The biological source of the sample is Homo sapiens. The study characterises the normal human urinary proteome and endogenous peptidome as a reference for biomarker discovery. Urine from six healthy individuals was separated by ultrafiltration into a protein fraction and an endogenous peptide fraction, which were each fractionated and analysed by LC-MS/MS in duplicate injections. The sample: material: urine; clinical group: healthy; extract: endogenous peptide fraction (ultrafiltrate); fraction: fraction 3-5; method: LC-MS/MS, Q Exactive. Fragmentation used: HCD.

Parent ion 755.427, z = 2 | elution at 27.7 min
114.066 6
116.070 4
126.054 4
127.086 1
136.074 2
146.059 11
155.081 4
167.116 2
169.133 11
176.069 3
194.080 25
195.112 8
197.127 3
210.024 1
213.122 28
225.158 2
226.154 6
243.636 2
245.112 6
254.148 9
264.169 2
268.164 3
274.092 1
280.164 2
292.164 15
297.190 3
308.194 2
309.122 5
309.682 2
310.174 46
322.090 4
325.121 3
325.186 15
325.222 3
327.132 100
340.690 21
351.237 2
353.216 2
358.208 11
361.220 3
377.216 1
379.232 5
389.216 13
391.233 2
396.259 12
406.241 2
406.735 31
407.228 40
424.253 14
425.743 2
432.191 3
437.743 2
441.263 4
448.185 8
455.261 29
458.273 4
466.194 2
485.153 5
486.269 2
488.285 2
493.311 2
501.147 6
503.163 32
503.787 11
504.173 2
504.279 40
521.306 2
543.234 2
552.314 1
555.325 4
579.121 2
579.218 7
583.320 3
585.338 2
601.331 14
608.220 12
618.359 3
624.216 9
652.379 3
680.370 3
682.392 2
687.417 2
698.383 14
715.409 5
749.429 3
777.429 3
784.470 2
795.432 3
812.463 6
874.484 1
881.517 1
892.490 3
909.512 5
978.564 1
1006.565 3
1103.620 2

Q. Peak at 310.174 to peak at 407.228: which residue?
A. The residue mass of proline (P) is 97.053, which matches the gap of 97.054.

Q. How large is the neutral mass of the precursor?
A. 1508.839 Da. Working: subtract the proton mass 1.00728 from the m/z, then multiply by 2.

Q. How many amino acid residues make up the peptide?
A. Residue count: 16.

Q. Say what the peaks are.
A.
- 116.070: y1
- 213.122: y2
- 310.174: y3
- 407.228: y4
- 504.279: y5
- 601.331: y6
- 698.383: y7
- 795.432: y8
- 892.490: y9
- 254.148: b3
- 353.216: b4
- 424.253: b5
- 521.306: b6
- 618.359: b7
- 715.409: b8
- 812.463: b9
- 909.512: b10
- 1006.565: b11
- 1103.620: b12
- 195.112: y2-H2O
- 292.164: y3-H2O
- 389.216: y4-H2O
- 406.241: b5-H2O
- 226.154: a3
- 325.222: a4
- 396.259: a5
- 493.311: a6
- 687.417: a8
- 784.470: a9
- 881.517: a10
- 268.164: internal PVA
- 325.186: internal GPVA
- 486.269: internal PPPPP
- 583.320: internal PPPPPP

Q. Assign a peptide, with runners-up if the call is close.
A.
1. VGPVAPPPPPPPPPPP | 90%

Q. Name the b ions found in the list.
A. b3, b4, b5, b6, b7, b8, b9, b10, b11 and b12.